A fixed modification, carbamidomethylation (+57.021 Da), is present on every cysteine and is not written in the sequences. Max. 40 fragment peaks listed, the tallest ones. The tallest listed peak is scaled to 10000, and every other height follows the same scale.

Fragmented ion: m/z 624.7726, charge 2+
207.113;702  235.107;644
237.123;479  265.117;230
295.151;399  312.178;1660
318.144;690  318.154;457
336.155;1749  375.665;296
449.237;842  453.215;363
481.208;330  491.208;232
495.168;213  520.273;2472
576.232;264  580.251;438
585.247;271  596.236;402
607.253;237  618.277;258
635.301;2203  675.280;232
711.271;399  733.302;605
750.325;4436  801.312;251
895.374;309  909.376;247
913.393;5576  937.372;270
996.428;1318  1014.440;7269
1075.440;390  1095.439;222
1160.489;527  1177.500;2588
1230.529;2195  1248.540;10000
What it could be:
#1 AYTYDDAHHR	99%
Modified residues: none
Formula: C54H73N17O18
Explained intensity: 89%
Specificity: one end was not made by the enzyme
Residues the ladder does not order: H9-R10
Fragment matches:
y2	312.178
y3	449.237
y4	520.273
y5	635.301
y5(2+)	318.154
y6	750.325
y6(2+)	375.665
y7	913.393
y8	1014.440
y9	1177.500
b2	235.107
b3	336.155
b8	937.372
y2-NH3	295.151
y5-NH3	618.277
y6-NH3	733.302
y7-H2O	895.374
y8-H2O	996.428
y9-H2O(2+)	580.251
b3-H2O	318.144
b4-H2O	481.208
b5-H2O	596.236
a2	207.113
a8	909.376
precursor	1248.540
internal-YT-CO	237.123
internal-YT	265.117
internal-TYDD	495.168

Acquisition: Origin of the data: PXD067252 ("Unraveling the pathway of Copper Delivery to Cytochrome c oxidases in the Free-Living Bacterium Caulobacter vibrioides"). The sample was taken from Caulobacter vibrioides NA1000. Recorded for this sample: strain: NA1000; material: whole cells. Digestion was done with trypsin. Acquisition instrument: timsTOF Pro.